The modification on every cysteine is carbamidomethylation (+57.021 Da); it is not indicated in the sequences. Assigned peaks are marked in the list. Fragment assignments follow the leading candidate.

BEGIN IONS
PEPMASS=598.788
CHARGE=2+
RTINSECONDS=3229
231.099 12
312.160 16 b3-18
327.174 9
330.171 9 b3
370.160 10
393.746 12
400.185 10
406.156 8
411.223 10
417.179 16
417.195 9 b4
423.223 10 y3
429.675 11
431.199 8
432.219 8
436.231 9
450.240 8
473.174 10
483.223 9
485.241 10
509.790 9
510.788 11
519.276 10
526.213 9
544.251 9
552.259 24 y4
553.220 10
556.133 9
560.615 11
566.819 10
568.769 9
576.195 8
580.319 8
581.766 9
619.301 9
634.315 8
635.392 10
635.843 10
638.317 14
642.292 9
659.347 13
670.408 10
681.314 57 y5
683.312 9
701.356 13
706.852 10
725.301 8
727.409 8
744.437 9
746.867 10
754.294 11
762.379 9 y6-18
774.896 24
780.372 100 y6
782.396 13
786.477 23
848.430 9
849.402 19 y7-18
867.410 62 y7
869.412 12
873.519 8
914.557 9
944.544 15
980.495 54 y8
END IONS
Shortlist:
1. DTLSVEEFEK	99%
Chemical formula: C52H81N11O21 | Theoretical neutral mass: 1195.5608 Da | Backbone bonds with an ion: 6 of 9 | Protein match: Uncharacterized protein (Fjoh_0504, A5FMM2) | Organism: Flavobacterium johnsoniae | Observed mass: 1195.561 Da | Order not fixed by the main ion series: D1-T2, F8-K10

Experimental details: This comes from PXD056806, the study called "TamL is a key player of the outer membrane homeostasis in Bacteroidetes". This sample is of Flavobacterium johnsoniae origin. For digestion, trypsin was used. Mass spectrometer: timsTOF Pro.